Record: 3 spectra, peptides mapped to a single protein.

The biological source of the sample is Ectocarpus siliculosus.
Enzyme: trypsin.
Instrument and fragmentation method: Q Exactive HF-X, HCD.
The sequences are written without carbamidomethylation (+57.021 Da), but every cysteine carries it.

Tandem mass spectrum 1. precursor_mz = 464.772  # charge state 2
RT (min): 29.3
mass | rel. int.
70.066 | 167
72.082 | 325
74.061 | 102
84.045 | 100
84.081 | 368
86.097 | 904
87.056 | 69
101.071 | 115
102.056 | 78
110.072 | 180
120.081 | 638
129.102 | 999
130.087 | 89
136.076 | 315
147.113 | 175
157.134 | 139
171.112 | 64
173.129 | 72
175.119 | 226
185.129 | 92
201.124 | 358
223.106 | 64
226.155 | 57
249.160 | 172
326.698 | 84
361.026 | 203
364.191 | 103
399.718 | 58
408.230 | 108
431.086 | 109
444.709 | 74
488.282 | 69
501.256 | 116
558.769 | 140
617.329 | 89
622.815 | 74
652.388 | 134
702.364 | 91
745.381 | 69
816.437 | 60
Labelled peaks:
175.119 y1
652.388 y5
326.698 y5^2+
408.230 y6^2+
399.718 y6-NH3^2+
249.160 a2
86.097 imm. L/I
87.056 imm. N
110.072 imm. H
136.076 imm. Y
Putative peptide: IYNHILR [strong]

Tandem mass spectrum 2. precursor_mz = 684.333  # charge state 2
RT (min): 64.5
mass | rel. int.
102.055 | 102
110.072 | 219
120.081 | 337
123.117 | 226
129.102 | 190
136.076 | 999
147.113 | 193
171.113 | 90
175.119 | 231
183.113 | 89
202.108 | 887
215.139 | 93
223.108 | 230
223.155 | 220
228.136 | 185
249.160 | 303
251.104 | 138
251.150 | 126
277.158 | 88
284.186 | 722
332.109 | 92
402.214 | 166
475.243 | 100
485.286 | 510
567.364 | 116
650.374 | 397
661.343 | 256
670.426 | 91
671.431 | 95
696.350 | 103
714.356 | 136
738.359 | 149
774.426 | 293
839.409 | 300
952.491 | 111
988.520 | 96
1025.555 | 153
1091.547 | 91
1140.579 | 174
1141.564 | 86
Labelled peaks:
175.119 y1
475.243 y3
661.343 y5
774.426 y6
988.520 y8
251.104 b2
223.108 a2
332.109 internal SED
102.055 imm. E
136.076 imm. Y
Putative peptide: YSEDVISVWNR [very strong]

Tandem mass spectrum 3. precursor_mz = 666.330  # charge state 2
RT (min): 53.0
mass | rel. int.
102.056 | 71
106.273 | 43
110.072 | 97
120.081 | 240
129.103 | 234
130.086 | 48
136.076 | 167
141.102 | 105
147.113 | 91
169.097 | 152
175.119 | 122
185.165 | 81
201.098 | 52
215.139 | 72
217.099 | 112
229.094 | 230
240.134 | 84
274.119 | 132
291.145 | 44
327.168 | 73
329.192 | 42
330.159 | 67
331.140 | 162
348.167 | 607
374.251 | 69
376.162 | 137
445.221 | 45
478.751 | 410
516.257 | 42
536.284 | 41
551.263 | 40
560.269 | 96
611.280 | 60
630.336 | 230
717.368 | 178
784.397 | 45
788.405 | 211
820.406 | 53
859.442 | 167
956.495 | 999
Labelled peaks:
175.119 y1
329.192 y3
630.336 y6
717.368 y7
788.405 y8
859.442 y9
956.495 y10
478.751 y10^2+
229.094 b4
376.162 b5
516.257 y5-NH3
201.098 a4
348.167 a5
141.102 internal PA-CO
169.097 internal PA
240.134 internal PAA
327.168 internal PAAS
120.081 imm. F
Putative peptide: GGGGFPAASPGFGPR [very strong]

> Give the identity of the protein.
Novel cap binding protein nCBP (nCBP, D8LBW9).

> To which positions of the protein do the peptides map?
IYNHILR (139-145), YSEDVISVWNR (217-227), GGGGFPAASPGFGPR (273-287).

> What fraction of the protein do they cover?
6% of the protein: 33 of 538 residues.